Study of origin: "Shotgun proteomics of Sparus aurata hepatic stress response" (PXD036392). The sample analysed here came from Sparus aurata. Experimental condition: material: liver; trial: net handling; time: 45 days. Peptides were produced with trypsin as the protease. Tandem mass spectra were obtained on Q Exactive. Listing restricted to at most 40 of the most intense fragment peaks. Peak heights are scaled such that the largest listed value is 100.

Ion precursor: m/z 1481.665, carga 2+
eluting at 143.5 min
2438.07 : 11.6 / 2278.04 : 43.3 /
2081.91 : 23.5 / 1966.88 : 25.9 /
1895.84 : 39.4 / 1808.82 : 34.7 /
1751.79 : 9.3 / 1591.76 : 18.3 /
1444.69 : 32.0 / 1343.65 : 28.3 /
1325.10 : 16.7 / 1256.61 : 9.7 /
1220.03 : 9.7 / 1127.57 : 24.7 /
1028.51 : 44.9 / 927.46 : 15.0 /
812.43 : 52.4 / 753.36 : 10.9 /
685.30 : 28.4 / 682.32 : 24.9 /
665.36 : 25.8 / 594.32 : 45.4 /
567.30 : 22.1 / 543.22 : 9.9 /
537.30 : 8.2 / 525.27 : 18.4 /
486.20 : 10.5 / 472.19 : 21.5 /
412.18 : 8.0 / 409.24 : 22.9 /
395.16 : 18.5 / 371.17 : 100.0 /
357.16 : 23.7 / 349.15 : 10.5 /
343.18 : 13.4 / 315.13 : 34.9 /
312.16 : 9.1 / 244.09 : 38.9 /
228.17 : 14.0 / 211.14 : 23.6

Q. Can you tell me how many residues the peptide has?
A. 27 amino acid residues.

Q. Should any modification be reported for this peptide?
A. Yes. What should be reported: carbamidomethylation on C6 and carbamidomethylation on C13.

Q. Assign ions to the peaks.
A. 409.24 y3+ | 537.30 y4+ | 594.32 y5+ | 665.36 y6+ | 812.43 y7+ | 927.46 y8+ | 1028.51 y9+ | 1127.57 y10+ | 1256.61 y11+ | 1343.65 y12+ | 1444.69 y13+ | 1591.76 y14+ | 1751.79 y15+ | 1808.82 y16+ | 1895.84 y17+ | 1966.88 y18+ | 2081.91 y19+ | 2278.04 y21+ | 2438.07 y22+ | 244.09 b2+ | 315.13 b3+ | 412.18 b4+ | 525.27 b5+ | 685.30 b6+ | 228.17 y2-H2O+ | 395.16 b4-NH3+ | 211.14 internal-PI | 312.16 internal-PVD | 349.15 internal-GQY | 357.16 internal-C[Carbamidomethyl]PV | 371.17 internal-PIC[Carbamidomethyl] | 472.19 internal-C[Carbamidomethyl]PVD | 567.30 internal-PIC[Carbamidomethyl]PV | 682.32 internal-PIC[Carbamidomethyl]PVD

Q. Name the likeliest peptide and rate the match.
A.
1. DQAPIC[Carbamidomethyl]PVDASGC[Carbamidomethyl]FTSEVTDFAGQYVK, 99%